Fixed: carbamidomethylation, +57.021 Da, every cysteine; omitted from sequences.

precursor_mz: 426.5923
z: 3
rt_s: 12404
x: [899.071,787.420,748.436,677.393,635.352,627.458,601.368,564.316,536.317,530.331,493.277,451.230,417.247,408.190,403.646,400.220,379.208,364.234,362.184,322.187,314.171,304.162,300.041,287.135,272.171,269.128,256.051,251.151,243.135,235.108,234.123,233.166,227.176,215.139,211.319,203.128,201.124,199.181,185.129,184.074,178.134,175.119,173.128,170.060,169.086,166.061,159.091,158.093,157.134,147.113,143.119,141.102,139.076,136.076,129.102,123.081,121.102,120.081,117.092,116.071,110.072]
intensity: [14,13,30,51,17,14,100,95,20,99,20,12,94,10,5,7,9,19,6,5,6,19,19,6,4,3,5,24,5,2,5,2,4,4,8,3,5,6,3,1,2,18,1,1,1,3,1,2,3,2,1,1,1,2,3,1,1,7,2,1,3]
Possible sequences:
* LHLEALALLER [99%]
Molecular formula: C58H100N16O16
Calculated monoisotopic mass: 1276.7503 Da
Precursor error: +3.7 ppm
Intensity explained: 78%
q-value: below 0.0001
Protein: Uncharacterized protein (BN1205_067710, V4ZBH1)
Protein's organism: Toxoplasma gondii
Residues the ladder does not order: L1-H2
Peak identities:
110.072: immonium H
157.134: AL-CO internal
158.093: y1-NH3
175.119: y1
185.129: AL internal
199.181: LL-CO internal
215.139: LE-CO internal
227.176: LL internal
243.135: LE internal
251.151: b2
287.135: y2-NH3
304.162: y2
314.171: LEA internal
364.234: b3
400.220: y3-NH3
417.247: y3
451.230: HLEA internal
493.277: b4
530.331: y4
536.317: a5
564.316: b5
601.368: y5
677.393: b6
748.436: b7

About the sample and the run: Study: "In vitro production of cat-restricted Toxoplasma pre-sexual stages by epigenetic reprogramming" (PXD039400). Species listed for the study: Homo sapiens and Toxoplasma gondii RH. Conditions of this sample: strain: RH AP2XII-1 mAID / AP2XI-2 mAID; material: infected human foreskin fibroblast cells; genotype: AP2XII-1 and AP2XI-2 conditional double knockdown (auxin-inducible degron); treatment: indole-3-acetic acid (AP2 depletion); time: 48 h; medium: DMEM with 10% fetal bovine serum. Proteolysis: trypsin. Source instrument: Q Exactive HF.